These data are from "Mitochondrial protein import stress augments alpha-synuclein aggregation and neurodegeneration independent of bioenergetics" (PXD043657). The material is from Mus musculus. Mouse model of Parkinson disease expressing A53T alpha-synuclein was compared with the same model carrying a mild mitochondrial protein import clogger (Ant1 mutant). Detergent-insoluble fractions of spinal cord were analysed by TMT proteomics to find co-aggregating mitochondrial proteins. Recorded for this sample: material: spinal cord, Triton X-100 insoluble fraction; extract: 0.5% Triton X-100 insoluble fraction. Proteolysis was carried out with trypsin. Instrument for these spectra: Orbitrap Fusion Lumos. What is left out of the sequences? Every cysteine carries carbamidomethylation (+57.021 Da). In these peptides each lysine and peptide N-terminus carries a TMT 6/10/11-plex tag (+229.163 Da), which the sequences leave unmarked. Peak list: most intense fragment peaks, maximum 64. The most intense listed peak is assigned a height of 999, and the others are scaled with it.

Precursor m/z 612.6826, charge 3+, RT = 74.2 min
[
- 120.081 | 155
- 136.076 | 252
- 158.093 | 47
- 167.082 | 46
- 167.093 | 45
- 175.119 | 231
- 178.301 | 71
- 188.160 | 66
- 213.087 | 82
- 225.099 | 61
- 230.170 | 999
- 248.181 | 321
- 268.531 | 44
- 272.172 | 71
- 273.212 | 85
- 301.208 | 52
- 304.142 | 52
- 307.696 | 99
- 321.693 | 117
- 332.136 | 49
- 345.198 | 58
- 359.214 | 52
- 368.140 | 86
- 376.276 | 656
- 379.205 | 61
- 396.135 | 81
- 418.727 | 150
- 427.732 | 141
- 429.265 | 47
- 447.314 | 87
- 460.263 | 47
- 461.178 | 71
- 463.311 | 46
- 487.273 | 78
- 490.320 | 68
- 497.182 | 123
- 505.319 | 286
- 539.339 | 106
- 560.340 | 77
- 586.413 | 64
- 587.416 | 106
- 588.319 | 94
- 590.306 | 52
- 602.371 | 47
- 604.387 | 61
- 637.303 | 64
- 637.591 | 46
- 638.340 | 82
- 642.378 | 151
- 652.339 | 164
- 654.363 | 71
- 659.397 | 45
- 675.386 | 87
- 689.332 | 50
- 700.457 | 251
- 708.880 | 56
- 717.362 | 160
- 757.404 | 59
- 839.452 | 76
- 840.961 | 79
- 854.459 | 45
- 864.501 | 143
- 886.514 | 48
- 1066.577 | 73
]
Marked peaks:
376.276: y1
539.339: y2
654.363: y3
864.501: y5
560.340: y7++
675.386: y9++
301.208: b1
487.273: b3
588.319: b4
717.362: b5
273.212: a1
136.076: Y immonium
230.170: intact tag
Top hit: AADTEVRPLDYK
Est. probability: 99%
Calculated mass: 1835.0195 Da
Share of listed intensity explained: 38%
Bond coverage: 8 of 11
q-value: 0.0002
Protein: Zinc finger ZZ-type and EF-hand domain-containing protein 1 (Zzef1, Q5SSH7)
Protein's organism: Mus musculus
Stretches of unproven order: A2-D3, V6-R7, P8-L9